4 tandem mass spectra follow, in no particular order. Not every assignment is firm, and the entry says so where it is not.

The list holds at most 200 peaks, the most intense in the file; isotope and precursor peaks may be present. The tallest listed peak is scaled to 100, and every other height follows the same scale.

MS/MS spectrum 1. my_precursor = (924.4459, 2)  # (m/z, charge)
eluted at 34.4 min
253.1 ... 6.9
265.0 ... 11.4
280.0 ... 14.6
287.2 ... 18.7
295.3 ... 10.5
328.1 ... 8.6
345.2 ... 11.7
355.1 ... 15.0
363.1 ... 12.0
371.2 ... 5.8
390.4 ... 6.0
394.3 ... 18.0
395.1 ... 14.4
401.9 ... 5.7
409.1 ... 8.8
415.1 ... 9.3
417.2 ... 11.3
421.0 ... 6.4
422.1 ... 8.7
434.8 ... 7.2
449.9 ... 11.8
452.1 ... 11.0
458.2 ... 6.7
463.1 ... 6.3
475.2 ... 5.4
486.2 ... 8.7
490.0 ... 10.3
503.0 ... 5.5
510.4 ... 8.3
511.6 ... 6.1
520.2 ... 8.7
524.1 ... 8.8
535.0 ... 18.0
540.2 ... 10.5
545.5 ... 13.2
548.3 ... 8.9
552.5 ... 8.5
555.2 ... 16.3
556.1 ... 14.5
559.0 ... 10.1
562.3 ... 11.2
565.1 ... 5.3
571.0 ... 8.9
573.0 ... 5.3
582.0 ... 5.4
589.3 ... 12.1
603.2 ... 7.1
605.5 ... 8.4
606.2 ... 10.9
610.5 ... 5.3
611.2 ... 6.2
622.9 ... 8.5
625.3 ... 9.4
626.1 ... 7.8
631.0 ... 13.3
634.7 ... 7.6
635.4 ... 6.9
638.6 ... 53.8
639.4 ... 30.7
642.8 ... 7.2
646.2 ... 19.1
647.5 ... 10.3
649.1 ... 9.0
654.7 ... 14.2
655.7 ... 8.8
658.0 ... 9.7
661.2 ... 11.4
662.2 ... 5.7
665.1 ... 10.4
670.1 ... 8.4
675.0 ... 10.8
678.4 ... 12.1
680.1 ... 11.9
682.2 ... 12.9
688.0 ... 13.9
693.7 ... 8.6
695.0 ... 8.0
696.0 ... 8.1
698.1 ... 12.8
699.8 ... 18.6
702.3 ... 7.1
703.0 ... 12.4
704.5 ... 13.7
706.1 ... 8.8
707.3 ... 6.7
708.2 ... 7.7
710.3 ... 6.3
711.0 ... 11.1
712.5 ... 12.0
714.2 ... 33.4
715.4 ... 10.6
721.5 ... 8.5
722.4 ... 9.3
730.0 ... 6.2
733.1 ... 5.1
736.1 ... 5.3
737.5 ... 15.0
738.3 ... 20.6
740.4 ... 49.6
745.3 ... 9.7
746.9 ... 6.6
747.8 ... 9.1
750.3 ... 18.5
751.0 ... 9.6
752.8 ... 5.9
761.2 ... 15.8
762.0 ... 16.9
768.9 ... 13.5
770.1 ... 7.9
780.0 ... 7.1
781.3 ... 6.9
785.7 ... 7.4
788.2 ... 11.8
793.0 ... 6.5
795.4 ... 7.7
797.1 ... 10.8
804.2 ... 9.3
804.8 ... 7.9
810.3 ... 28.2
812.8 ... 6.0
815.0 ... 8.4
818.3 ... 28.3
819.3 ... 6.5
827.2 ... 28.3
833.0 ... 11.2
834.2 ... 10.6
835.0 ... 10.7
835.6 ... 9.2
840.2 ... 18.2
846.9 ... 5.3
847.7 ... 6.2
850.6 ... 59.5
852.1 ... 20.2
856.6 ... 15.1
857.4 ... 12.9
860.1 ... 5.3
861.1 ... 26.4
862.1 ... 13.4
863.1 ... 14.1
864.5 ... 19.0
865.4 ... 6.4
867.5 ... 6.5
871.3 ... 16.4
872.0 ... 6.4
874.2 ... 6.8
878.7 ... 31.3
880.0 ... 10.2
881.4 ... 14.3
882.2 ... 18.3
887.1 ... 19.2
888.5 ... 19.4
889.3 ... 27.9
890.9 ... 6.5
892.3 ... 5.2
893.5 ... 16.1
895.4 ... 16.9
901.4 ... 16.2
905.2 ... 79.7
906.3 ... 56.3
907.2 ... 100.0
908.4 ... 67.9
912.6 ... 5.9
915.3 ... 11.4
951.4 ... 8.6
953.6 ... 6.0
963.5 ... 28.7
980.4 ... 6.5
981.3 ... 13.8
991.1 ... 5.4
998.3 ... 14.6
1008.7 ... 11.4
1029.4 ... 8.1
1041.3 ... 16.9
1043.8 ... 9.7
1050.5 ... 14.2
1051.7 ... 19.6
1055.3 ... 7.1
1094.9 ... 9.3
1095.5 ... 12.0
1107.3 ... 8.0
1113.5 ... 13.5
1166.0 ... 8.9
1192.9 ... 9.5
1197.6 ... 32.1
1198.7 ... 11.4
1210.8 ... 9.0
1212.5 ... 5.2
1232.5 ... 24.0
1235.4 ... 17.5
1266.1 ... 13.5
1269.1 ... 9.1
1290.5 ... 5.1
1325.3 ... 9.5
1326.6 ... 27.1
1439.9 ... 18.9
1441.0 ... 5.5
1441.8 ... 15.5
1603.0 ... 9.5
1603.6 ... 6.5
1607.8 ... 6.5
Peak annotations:
mz,ion
638.6,y5
737.5,y6 +V
850.6,y7 +L
1050.5,y9 +TV
1197.6,y10 +F
280.0,b2 +C[Trioxidation]K
1210.8,b11
1603.0,b14 +DNY
562.3,b5-18
781.3,b7-17
881.4,b8-18
980.4,b9-18
409.1,b3 or y3
1439.9,y13 or b13
1198.7,y10 iso1
Proposed sequence: C[Trioxidation]KENGAFTVLVDNYVK (about even)
Precursor neutral mass: 1846.877 Da

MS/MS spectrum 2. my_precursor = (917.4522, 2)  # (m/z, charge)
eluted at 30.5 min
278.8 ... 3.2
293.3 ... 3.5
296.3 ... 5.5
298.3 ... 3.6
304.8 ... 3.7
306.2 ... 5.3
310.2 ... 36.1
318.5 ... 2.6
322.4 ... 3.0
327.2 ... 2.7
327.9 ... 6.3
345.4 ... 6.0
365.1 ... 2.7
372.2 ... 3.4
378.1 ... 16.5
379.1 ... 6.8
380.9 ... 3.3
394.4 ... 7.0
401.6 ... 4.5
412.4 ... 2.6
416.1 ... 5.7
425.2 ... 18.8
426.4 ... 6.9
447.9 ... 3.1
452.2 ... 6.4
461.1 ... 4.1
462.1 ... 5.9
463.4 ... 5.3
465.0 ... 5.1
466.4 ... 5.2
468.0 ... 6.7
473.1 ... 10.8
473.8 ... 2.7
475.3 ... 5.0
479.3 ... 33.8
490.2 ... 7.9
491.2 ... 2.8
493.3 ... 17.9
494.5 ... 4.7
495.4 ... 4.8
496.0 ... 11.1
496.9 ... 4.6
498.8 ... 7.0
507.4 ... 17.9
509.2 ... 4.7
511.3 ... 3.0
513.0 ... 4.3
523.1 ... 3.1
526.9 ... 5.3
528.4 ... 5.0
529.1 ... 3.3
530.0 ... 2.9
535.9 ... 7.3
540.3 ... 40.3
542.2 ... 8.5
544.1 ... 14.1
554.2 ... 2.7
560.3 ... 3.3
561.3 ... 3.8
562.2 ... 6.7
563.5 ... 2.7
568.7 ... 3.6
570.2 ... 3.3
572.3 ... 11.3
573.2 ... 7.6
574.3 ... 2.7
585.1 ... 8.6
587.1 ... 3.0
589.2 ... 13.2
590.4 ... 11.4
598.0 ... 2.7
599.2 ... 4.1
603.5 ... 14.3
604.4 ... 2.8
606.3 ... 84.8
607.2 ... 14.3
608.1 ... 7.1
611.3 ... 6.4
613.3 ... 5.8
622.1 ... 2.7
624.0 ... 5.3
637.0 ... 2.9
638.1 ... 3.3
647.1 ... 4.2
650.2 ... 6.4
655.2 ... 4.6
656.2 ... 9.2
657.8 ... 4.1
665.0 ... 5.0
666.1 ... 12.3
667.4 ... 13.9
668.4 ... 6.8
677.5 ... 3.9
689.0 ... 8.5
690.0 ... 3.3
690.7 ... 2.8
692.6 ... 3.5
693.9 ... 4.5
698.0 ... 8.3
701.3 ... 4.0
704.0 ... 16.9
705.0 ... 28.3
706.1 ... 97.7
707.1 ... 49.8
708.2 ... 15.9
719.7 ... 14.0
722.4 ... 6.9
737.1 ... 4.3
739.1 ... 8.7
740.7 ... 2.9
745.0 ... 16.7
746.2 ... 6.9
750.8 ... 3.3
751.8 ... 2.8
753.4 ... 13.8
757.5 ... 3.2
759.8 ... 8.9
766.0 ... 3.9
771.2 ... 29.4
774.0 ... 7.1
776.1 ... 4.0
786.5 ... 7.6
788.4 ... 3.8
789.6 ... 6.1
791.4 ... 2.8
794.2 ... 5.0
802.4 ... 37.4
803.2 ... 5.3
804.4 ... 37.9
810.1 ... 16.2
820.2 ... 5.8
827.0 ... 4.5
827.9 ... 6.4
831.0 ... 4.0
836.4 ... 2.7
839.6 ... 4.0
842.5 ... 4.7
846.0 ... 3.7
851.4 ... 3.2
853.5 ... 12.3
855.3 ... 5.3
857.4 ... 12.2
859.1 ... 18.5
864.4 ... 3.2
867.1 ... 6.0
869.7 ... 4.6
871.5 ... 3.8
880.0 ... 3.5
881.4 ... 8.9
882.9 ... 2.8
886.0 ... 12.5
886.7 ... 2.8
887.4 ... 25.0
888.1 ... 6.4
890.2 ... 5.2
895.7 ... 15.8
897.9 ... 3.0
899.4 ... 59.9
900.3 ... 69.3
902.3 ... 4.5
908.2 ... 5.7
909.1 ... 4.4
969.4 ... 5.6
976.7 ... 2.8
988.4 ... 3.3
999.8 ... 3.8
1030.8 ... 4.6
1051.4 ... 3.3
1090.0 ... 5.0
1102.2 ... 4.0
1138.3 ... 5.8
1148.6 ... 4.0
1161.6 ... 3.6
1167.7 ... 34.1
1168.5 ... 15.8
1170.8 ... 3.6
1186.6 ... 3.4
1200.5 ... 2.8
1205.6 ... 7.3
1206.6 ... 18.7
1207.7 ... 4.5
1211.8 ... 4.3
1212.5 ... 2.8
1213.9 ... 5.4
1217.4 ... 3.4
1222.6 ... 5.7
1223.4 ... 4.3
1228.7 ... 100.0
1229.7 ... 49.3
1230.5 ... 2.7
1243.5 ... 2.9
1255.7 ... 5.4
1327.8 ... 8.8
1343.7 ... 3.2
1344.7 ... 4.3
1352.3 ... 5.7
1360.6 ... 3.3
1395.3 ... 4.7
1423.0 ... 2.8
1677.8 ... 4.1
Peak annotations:
mz,ion
310.2,y2 +YK
572.3,y4 +VY
1228.7,y10
1327.8,y11 +V
853.5,y14(2+) +C[Trioxidation]NL
507.4,b4
606.3,b5 +V
804.4,b7 +PT
1161.6,b10 +DEI
490.2,b4-17
589.2,b5-17
1343.7,b12-18
479.3,a4
491.2,b4-17 iso1
607.2,b5 iso1
1229.7,y10 iso1
Proposed sequence: KC[Trioxidation]NLVPTDEITVYYK (highly likely)
Modified residues: trioxidation on C2; Molecular formula: C81H128N18O28S; Precursor neutral mass: 1832.890 Da

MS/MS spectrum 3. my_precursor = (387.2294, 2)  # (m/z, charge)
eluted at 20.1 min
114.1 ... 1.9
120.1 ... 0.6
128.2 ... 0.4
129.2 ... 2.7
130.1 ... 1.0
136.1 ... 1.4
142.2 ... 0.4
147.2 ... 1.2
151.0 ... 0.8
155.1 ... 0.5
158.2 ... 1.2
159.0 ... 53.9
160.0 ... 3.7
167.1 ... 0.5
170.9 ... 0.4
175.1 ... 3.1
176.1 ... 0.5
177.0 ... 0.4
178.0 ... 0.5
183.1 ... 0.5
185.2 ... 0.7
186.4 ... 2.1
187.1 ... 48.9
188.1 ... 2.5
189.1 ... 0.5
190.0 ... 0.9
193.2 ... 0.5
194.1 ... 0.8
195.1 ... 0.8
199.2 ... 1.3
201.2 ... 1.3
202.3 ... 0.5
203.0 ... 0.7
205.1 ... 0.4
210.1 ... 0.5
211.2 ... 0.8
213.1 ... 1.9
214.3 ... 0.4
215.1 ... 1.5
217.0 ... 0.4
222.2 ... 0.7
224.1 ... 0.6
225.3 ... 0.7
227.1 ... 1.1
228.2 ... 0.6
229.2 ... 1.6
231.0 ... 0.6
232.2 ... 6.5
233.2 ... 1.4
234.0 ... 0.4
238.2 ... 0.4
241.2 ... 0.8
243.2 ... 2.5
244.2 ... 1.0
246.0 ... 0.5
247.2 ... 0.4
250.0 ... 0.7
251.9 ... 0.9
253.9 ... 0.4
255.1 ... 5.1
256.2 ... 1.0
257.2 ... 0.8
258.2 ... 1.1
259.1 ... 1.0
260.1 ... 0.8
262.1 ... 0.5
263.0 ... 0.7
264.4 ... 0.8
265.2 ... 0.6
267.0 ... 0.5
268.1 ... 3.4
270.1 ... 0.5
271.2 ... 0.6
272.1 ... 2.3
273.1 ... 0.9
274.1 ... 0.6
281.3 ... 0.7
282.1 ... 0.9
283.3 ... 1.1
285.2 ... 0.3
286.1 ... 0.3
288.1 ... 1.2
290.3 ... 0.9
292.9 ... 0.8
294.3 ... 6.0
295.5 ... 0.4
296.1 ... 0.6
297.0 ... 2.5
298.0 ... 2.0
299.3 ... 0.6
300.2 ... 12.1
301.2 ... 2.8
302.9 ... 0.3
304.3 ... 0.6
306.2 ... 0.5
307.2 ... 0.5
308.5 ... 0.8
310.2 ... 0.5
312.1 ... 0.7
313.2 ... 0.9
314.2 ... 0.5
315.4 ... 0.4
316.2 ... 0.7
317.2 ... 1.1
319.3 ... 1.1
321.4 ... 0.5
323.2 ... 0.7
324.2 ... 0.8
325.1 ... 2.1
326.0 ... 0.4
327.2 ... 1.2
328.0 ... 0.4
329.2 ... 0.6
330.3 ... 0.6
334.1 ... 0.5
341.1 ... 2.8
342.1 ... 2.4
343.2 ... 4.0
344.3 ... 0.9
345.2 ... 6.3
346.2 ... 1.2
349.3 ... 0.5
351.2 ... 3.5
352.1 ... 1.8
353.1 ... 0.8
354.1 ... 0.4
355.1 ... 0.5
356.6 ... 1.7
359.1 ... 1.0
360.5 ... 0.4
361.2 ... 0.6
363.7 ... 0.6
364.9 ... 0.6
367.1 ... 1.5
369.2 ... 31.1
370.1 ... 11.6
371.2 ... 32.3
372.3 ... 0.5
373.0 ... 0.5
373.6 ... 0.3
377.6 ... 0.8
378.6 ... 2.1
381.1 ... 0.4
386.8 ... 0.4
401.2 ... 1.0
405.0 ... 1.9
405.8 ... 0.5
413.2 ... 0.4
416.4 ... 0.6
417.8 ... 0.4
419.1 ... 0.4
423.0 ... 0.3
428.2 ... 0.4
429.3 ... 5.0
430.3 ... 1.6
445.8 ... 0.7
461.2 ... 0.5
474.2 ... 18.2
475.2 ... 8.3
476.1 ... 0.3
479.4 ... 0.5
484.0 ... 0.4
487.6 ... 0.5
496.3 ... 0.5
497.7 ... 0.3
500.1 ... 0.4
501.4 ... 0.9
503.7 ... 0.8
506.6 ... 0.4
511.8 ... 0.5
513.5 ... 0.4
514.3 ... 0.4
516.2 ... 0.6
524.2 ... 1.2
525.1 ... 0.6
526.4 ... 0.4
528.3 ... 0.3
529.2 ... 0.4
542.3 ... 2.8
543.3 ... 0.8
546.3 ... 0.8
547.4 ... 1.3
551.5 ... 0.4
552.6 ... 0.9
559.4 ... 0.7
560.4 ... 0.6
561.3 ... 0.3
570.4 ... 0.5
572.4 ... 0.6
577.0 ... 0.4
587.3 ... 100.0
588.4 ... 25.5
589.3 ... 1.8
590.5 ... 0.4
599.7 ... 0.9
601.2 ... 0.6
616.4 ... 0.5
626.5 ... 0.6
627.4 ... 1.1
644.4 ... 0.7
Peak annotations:
mz,ion
175.1,y1 +R
232.2,y2 +G
345.2,y3 +L
474.2,y4 +E
587.3,y5 +I
294.3,y5(2+)
187.1,b2 +SV
300.2,b3 +I
429.3,b4 +E
542.3,b5 +L
159.0,a2
430.3,b4 iso1
543.3,b5 iso1
588.4,y5 iso1
Proposed sequence: SVIELGR (almost certain)
Modified residues: none; Molecular formula: C33H60N10O11; Precursor neutral mass: 772.444 Da; Specificity: one end was not made by the enzyme

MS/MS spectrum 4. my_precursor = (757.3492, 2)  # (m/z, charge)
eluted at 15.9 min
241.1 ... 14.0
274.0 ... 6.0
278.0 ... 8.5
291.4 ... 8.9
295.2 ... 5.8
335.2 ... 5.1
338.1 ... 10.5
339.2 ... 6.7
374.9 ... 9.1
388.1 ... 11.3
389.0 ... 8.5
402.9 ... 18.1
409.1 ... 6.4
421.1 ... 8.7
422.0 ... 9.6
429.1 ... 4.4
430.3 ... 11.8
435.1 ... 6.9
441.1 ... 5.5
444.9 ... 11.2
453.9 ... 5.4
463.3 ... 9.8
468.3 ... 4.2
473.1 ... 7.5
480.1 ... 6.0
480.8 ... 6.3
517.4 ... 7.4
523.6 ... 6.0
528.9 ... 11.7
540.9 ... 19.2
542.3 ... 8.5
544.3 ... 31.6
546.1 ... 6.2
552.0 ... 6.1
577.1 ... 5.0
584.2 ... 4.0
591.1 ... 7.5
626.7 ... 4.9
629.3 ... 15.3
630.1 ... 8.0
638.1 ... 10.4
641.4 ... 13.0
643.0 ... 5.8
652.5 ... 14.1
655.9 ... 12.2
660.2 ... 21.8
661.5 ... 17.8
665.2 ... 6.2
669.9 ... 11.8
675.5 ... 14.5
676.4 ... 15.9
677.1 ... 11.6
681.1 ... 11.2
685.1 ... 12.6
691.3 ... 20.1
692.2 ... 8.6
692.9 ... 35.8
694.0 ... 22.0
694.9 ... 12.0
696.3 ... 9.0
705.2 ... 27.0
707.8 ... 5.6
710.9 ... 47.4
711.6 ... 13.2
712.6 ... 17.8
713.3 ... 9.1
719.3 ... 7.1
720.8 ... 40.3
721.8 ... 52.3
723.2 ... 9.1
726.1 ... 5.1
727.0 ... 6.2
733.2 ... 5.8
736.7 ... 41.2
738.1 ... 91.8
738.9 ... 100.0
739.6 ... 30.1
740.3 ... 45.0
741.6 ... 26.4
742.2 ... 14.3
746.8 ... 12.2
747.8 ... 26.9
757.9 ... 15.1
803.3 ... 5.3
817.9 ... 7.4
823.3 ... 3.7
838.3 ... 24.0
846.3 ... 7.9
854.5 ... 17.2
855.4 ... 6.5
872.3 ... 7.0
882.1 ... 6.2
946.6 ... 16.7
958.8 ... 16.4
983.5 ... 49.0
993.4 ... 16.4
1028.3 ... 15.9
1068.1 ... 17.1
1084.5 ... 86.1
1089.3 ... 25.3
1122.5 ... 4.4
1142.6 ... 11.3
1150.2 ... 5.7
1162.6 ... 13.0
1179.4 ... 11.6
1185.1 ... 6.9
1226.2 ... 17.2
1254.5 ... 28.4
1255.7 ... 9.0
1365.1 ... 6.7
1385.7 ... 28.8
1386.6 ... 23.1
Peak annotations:
mz,ion
335.2,y2 +C[Carbamidomethyl]R
463.3,y3 +Q
577.1,y4 +N
691.3,y5 +N
854.5,y6 +Y
983.5,y7 +E
1084.5,y8 +T
1254.5,y10 +GI
1385.7,y11 +M
430.3,b4
660.2,b6 +TE
823.3,b7 +Y
1179.4,b10 +NNQ
692.2,y5 iso1
855.4,y6 iso1
1255.7,y10 iso1
1386.6,y11 iso1
Proposed sequence: KMGITEYNNQC[Carbamidomethyl]R (almost certain)
Modified residues: carbamidomethylation on C11; Molecular formula: C61H100N20O21S2; Precursor neutral mass: 1512.684 Da; Specificity: one end was not made by the enzyme

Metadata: The material is from Homo sapiens. The sample: strain: HEK293T; material: cells; extract: anti-Flag affinity purification eluate, in-gel tryptic digest. The enzyme used for digestion was trypsin. Instrument: Orbitrap Fusion Lumos (fragmentation by CID). Expect fragment mass errors of up to 0.5 m/z.